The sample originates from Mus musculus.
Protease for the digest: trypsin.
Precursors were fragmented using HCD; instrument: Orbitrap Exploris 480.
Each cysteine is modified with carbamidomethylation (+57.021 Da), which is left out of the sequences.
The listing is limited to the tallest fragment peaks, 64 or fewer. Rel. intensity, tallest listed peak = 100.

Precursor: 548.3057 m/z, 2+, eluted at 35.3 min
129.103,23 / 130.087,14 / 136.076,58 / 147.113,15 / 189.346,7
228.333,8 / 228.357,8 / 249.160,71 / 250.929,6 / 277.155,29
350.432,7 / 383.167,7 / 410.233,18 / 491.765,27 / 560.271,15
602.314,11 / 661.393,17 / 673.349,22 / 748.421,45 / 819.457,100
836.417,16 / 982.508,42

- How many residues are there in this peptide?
  Residue count: 10.

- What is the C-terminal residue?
  Lysine [K].

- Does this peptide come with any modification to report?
  Modifications to report: none.

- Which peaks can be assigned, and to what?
  129.103 y1-H2O+
130.087 y1-NH3+
136.076 imm(Y)
147.113 y1+
249.160 a2+
277.155 b2+
410.233 y8++
491.765 y9++
661.393 y6+
748.421 y7+
819.457 y8+
836.417 b8+

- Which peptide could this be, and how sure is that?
  IYASSKDAIK, 0.99

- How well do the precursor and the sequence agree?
  The theoretical value, m/z 548.3059, yields a relative error of -0.3 ppm.